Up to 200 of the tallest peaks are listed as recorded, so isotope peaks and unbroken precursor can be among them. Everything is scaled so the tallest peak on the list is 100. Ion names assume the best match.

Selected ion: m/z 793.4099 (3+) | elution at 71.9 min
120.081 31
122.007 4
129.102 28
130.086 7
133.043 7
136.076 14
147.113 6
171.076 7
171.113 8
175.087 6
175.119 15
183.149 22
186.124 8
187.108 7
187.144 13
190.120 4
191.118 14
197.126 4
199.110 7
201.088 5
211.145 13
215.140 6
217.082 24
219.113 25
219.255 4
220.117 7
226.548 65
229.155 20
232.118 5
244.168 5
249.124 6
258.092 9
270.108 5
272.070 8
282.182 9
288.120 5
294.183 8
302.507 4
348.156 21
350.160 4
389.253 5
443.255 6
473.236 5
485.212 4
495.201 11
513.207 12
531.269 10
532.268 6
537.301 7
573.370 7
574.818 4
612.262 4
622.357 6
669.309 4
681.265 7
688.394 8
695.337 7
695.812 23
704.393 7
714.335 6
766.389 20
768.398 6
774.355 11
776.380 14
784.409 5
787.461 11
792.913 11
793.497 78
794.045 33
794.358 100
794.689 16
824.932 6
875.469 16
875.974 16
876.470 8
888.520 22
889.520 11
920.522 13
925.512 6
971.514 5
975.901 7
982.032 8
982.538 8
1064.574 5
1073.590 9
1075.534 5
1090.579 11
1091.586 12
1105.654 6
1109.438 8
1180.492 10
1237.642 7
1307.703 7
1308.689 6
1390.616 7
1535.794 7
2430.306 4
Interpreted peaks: 120.081 -> F immonium, 129.102 -> y1-H2O, 130.086 -> y1-NH3, 147.113 -> y1, 217.082 -> b2, 270.108 -> b3-H2O, 288.120 -> b3, 294.183 -> y2, 612.262 -> b6-NH3, 622.357 -> y5, 768.398 -> y15 2+, 875.469 -> y17 2+, 875.974 -> y17 2+ 13C, 876.470 -> y17 2+ 13C2, 920.522 -> y9, 982.032 -> y19 2+, 982.538 -> y19 2+ 13C, 1105.654 -> y11, 1307.703 -> y13, 1535.794 -> y15
Best match: TDAQNVTIEVSDGKGGIANLTFK 99%
Modified residues: none
Chemical formula: C102H168N28O37
Mass error: -2.0 ppm
Intensity explained: 19%
Bond coverage: 11 of 22
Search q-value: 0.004
Protein: Uncharacterized protein (Ferpe_1343, H9UD27)
Protein's organism: Fervidobacterium pennivorans
Measured neutral mass: 2377.208 Da
Residues whose order the peaks leave open: T1-D2, N5-V6, T7-I8, E9-V10, S11-D12, G13-K14, G15-A18, N19-T21

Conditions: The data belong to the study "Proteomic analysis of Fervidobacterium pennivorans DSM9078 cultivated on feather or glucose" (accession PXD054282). The specimen is from Fervidobacterium pennivorans DSM 9078. Conditions of this sample: strain: DSM 9078; genome: CP003260. Proteins were digested with trypsin. Note that the instrument was Orbitrap Exploris 480.